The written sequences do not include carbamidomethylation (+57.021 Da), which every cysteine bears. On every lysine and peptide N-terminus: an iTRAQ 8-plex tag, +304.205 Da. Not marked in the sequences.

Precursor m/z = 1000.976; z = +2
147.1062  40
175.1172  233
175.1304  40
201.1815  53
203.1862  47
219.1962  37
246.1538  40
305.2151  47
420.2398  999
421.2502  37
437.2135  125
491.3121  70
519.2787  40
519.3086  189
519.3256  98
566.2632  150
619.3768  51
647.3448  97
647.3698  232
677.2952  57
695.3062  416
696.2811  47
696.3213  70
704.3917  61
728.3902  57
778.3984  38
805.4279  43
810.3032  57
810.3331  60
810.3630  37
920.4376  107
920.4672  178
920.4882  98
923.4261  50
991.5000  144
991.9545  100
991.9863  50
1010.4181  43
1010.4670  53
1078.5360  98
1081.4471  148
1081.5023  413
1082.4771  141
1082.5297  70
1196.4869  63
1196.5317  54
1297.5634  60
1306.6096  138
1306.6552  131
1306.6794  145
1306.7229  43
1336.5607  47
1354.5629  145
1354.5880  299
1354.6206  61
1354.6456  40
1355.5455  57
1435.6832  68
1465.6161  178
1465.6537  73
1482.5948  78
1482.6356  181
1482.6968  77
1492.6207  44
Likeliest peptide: DVQGTDASLDEEFDR [firm, 99%]
Chemical formula: C76[13C]7H129N22[15N]O34 | Intensity explained: 60% | Cleavages seen: 13 of 14 | Protein match: Band 7 domain-containing protein (STOML2, A0ABI7WXV1) | Species: Felis catus | Neutral mass: 1999.937 Da | Residues the ladder does not order: F13-D14
Explained peaks: y1 (175.12), y3 (437.21), y4 (566.26), y5 (695.31), y6 (810.33), y7 (923.43), y10 (1196.49), y11 (1297.56), y12 (1354.59), y13 (1482.64), b1 (420.24), b2 (519.31), b3 (647.37), b4 (704.39), b5 (805.43), b6 (920.47), b7 (991.50), b8 (1078.54), b10 (1306.66), b11 (1435.68), y5-H2O (677.30), y12-H2O (1336.56), y13-NH3 (1465.62), a2 (491.31), a3 (619.38), p-H2O 2+ (991.95), tag ion (305.22)

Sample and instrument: This sample is of Felis catus origin. Recorded for this sample: time: 7 days post-infection. The proteins had been digested by trypsin. Data were collected on TripleTOF 5600.